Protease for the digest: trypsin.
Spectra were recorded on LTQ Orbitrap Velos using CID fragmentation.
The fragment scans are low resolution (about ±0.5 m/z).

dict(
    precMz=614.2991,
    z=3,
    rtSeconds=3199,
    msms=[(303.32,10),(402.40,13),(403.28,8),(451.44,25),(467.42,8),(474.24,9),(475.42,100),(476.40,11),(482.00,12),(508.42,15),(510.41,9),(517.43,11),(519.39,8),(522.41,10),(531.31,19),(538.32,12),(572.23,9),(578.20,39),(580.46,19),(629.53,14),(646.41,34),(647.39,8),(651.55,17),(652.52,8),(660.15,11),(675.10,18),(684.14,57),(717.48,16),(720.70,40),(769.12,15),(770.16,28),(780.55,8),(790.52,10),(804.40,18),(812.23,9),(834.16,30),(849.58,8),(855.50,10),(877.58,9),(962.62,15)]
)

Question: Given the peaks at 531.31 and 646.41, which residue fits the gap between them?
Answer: The spacing comes out at 115.10. That corresponds to aspartate (D), residue mass 115.03.

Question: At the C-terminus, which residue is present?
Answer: R (arginine).

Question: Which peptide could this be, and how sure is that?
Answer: (itraq8)-GLPW(diox)SC(cam)SADEVQR
Reliability: 0.90

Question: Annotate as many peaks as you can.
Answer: 303.32 [y2]; 402.40 [y3]; 475.42 [b2]; 476.40 [b2 13C]; 510.41 [b6-18^2]; 517.43 [y9-18^2]; 519.39 [b6^2]; 531.31 [y4]; 646.41 [y5]; 647.39 [y5 13C]; 684.14 [y11^2]; 717.48 [y6]; 720.70 [b10^2]; 770.16 [b11^2]; 790.52 [b4]; 804.40 [y7]; 834.16 [b12^2]; 849.58 [a5]; 877.58 [b5]